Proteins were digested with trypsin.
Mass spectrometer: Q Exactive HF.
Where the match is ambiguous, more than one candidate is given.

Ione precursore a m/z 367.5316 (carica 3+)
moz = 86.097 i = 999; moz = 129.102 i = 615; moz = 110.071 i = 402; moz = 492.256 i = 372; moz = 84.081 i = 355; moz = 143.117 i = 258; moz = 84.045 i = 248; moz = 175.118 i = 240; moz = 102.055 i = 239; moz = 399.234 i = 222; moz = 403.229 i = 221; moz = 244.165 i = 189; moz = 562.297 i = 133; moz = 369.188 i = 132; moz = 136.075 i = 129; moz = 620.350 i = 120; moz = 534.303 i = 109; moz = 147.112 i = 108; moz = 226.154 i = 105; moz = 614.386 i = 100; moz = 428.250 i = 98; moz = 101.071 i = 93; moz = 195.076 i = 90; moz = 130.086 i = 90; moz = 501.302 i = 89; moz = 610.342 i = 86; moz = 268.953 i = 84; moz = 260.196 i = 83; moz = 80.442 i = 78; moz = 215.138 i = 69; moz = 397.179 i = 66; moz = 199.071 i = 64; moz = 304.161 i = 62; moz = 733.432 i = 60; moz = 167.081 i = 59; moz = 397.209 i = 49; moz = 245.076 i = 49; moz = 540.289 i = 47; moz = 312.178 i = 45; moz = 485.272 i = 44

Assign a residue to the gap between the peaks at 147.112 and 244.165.
The step is 97.053; proline (P) has residue mass 97.053 and matches it.

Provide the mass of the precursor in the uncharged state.
The calculation (m/z − 1.00728) × 3 returns 1099.573 Da.

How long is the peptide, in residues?
The peptide has 9 residues.

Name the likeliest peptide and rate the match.
- LEDELEKPK, secure

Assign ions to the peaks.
[(147.112, "y1"), (244.165, "y2"), (501.302, "y4"), (614.386, "y5"), (129.102, "y1-H2O"), (130.086, "y1-NH3"), (226.154, "y2-H2O"), (215.138, "a2"), (84.045, "imm E-H2O"), (84.081, "imm K-NH3"), (86.097, "imm L/I"), (102.055, "imm E")]
Looks chimeric with: RLEYHVER, 3+, precursor 367.86. Ions: y1 175.118, y2 304.161, b3 399.234, y3 403.229, y4 540.289, b4 562.297